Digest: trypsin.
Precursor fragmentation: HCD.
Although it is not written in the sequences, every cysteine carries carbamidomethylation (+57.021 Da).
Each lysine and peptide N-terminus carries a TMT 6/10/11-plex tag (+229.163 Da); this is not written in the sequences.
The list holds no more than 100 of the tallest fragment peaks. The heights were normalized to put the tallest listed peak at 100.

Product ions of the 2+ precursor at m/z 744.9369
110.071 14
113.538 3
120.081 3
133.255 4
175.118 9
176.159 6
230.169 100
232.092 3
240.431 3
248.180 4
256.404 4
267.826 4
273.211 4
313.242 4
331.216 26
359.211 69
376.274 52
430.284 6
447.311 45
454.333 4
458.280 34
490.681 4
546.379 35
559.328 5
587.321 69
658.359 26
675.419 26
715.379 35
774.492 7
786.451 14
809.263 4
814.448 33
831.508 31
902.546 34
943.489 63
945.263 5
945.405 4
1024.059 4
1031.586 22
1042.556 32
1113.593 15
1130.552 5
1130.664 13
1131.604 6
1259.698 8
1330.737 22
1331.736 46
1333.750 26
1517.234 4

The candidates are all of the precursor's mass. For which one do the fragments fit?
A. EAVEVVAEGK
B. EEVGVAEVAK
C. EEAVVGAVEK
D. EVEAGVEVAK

D

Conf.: 99%
Peak labels: 230.169 = cleaved tag, 331.216 = a1, 359.211 = b1, 376.274 = y1, 430.284 = a2, 447.311 = y2, 458.280 = b2, 546.379 = y3, 559.328 = a3, 587.321 = b3, 658.359 = b4, 675.419 = y4, 715.379 = b5, 774.492 = y5, 786.451 = a6, 814.448 = b6, 831.508 = y6, 902.546 = y7, 943.489 = b7, 1031.586 = y8, 1042.556 = b8, 1113.593 = b9, 1130.664 = y9